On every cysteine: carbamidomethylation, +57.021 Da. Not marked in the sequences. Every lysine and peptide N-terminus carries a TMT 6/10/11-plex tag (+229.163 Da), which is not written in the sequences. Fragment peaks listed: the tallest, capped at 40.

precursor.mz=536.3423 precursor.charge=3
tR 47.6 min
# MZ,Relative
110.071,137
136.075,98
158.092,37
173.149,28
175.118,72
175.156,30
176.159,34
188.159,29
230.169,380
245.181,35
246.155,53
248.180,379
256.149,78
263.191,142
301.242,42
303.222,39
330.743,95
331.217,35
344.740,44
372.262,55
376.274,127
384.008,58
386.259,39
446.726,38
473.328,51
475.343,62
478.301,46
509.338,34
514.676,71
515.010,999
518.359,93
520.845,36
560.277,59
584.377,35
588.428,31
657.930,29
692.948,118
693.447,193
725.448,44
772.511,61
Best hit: TKM[+15.9949]PSLVK
Certainty: 90%
Runners-up: none
PTMs: oxidation on M3
Elemental formula: C64[13C]12H134N13[15N]3O18S
Calculated mass: 1606.0096 Da
Error: -2.8 ppm
Intensity explained: 44%
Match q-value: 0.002
Organism: Mus musculus
Stretches of unproven order: P4-S5
Ion assignments:
m/z 230.17: intact tag
m/z 303.22: a1
m/z 331.22: b1
m/z 344.74: b2 2+
m/z 376.27: y1
m/z 475.34: y2
m/z 515.01: precursor-CH4SO 3+
m/z 588.43: y3
m/z 772.51: y5

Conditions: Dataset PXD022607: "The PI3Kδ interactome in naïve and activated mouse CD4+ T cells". Taxonomy: Mus musculus. Affinity purification of biotin-tagged PI3K p110δ from primary mouse CD4+ T cells, compared with control purifications from BirA-only mice, identifies the p110δ interactome. Purifications from unstimulated and TCR-stimulated cells were compared, and the interactome of naïve CD4+ T cells was compared with that of IL-2-expanded T cell blasts. Three independent experiments were TMT10plex-labelled and pooled. Sample conditions: material: CD4+ T cell blasts; extract: streptavidin affinity purification; mixed: p110δ-AviTag vs control pull-down, unstimulated vs TCR-stimulated. Digest: trypsin. Instrument = Q Exactive Plus; fragmentation = HCD.